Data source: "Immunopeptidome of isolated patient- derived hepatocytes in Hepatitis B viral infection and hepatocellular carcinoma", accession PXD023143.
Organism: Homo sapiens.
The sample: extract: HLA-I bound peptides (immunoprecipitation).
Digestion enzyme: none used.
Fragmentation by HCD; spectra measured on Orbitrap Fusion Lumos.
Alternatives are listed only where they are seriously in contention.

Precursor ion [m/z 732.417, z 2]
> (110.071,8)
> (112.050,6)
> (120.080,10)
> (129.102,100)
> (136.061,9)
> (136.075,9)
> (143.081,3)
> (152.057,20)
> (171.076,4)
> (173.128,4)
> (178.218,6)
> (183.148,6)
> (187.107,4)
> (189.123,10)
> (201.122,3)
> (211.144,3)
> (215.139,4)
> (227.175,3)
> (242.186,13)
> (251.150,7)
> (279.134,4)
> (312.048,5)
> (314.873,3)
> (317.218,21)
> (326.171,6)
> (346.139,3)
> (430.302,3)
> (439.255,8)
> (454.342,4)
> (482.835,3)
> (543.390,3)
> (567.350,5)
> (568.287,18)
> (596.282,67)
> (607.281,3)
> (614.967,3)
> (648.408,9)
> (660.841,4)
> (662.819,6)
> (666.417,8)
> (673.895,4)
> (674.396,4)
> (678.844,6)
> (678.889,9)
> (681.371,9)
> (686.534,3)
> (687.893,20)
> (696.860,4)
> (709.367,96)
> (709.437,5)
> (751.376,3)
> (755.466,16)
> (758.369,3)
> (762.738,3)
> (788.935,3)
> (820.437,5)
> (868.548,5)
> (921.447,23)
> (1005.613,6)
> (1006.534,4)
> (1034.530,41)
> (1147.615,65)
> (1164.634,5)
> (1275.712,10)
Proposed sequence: (pyro)-QAYLHIPDIIKVA, confident
PTMs: cyclisation to pyroglutamate on the N-terminus | Calculated monoisotopic mass: 1462.8184 Da | Explained intensity: 66% | Bonds covered: 9 of 12 | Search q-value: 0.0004 | Taxon: Homo sapiens | Neutral mass: 1462.819 Da
Peak identities: 189.123 is y2 | 317.218 is y3 | 430.302 is y4 | 543.390 is y5 | 755.466 is y7 | 868.548 is y8 | 1005.613 is y9 | 346.139 is b3 | 596.282 is b5 | 709.367 is b6 | 921.447 is b8 | 1034.530 is b9 | 1147.615 is b10 | 1275.712 is b11 | 687.893 is b12^2 | 678.889 is b12-H2O^2 | 568.287 is a5 | 681.371 is a6 | 1006.534 is a9 | 183.148 is IP-CO internal | 211.144 is IP internal | 227.175 is II internal | 242.186 is IK internal | 251.150 is LH internal | 326.171 is IPD internal | 439.255 is IPDI internal | 454.342 is IIKV internal | 567.350 is PDIIK internal | 666.417 is PDIIKV internal | 110.071 is immonium H | 136.075 is immonium Y